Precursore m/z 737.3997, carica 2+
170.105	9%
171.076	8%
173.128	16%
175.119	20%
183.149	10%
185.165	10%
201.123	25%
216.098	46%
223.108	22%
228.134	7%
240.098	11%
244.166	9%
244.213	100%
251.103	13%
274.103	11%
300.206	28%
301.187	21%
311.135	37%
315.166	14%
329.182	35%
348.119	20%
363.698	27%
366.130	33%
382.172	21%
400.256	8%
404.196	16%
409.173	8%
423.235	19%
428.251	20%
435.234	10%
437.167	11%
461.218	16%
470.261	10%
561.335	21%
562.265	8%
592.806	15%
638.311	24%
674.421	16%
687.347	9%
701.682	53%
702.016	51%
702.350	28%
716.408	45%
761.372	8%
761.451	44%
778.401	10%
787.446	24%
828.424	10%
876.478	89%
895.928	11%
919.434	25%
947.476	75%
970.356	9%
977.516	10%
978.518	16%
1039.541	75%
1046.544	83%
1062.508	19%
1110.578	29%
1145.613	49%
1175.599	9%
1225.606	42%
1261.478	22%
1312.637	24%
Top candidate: SGAIVVC[Carbamidomethyl]APIAPYR (prob. 99%)
Modified residues: carbamidomethylation on C7
Elemental formula: C66H108N18O18S
Calculated mass: 1472.7810 Da
Error: +2.6 ppm
From protein: adenylyl-sulfate kinase (EHI_179080, C4LUW9)
Position in protein: 374-387
What each peak is: 175.119 -> y1; 216.098 -> b3; 301.187 -> a4; 329.182 -> b4; 400.256 -> a5; 428.251 -> b5; 435.234 -> y3; 687.347 -> b7; 716.408 -> y6; 787.446 -> y7; 947.476 -> y8; 1046.544 -> y9; 1145.613 -> y10
Likely also present: YSDAYDSLTTAIR (2+), giving 251.103 -> b2; 366.130 -> b3; 437.167 -> b4; 561.335 -> y5; 674.421 -> y6; 761.451 -> y7; 876.478 -> y8; 1039.541 -> y9; 1110.578 -> y10; 1225.606 -> y11; 1312.637 -> y12

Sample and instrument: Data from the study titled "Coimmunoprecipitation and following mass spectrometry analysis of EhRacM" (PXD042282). This sample is of Entamoeba histolytica HM-1:IMSS origin. Sample conditions: strain: HM-1:IMSS; material: trophozoites; genotype: HA-EhRacM overexpression; treatment: DSP crosslinking; medium: BIS medium; extract: anti-HA co-immunoprecipitation eluate. The protease here was trypsin. Acquisition instrument: Orbitrap Fusion Lumos.